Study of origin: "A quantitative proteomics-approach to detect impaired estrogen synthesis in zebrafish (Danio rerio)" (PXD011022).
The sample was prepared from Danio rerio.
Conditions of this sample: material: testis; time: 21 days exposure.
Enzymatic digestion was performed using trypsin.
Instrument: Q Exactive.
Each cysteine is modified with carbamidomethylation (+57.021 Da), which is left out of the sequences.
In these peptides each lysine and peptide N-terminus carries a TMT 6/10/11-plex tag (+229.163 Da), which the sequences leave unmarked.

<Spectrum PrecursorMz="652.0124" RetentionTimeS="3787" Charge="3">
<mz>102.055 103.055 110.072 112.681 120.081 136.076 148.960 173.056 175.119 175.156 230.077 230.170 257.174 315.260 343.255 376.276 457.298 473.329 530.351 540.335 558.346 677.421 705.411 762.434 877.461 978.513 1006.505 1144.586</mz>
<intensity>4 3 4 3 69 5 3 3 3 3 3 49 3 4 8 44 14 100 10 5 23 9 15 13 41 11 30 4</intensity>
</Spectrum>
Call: LNTFGDEVFNDPK
Confidence in the match: high, 99%
PTMs: only the fixed ones | Formula: C83[13C]8H138N18[15N]2O27 | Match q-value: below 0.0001 | Protein match: Laminin subunit gamma-1 (lamc1, Q1LVF0) | Location: 240-252 | Protein's organism: Danio rerio | Precursor neutral mass: 1953.015 Da
Peak labels:
ion	m/z
immonium E	102.055
immonium F	120.081
internal-GD	173.056
internal-ND	230.077
tag ion	230.170
a1	315.260
b1	343.255
y1	376.276
b2	457.298
y2	473.329
a3	530.351
b3-H2O	540.335
b3	558.346
a4	677.421
b4	705.411
b5	762.434
b6	877.461
a7	978.513
b7	1006.505